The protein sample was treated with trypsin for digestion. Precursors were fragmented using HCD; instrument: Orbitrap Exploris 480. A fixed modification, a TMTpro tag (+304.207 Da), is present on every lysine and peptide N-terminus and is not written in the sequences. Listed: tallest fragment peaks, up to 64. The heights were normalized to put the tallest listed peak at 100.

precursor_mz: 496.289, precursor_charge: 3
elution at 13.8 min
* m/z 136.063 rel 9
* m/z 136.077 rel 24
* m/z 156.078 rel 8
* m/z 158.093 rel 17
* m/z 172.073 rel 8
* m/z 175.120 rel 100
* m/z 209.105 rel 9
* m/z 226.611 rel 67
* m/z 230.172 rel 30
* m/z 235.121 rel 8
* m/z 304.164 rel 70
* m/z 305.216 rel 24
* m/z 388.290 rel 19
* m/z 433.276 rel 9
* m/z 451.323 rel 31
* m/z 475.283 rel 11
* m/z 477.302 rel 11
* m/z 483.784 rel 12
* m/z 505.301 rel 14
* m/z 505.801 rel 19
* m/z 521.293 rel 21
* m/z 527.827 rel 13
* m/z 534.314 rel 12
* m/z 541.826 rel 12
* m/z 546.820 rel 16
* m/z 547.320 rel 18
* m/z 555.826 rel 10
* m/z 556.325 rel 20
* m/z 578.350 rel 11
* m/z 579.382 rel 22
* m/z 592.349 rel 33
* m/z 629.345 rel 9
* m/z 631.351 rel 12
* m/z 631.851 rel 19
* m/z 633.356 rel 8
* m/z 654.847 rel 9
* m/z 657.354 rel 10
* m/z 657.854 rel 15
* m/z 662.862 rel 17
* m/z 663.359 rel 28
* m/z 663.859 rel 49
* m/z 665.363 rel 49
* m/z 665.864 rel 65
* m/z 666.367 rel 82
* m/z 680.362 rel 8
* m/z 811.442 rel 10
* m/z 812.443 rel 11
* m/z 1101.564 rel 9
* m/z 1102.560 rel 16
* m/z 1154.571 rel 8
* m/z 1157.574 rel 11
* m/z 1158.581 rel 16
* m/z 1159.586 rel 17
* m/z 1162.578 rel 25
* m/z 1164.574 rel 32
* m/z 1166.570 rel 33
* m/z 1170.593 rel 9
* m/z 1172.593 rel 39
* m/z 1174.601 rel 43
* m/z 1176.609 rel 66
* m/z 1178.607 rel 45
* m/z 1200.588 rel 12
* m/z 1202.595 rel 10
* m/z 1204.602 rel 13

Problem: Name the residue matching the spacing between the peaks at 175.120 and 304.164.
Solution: gap=129.044; residue=glutamate (E); residue mass=129.043

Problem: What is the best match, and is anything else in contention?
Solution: TDKTEER
Reliability: 0.99
Could also be: nothing close

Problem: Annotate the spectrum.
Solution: {"158.093": "y1-NH3", "175.120": "y1", "304.164": "y2", "305.216": "whole tag", "477.302": "b3++", "483.784": "y5++", "521.293": "b2", "527.827": "b4++", "592.349": "b5++"}

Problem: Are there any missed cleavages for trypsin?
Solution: Missed cleavages: 1; C-terminal to K3.

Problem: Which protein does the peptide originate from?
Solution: Tensin-3 (Tns3, Q5SSZ5), residues 402 to 408.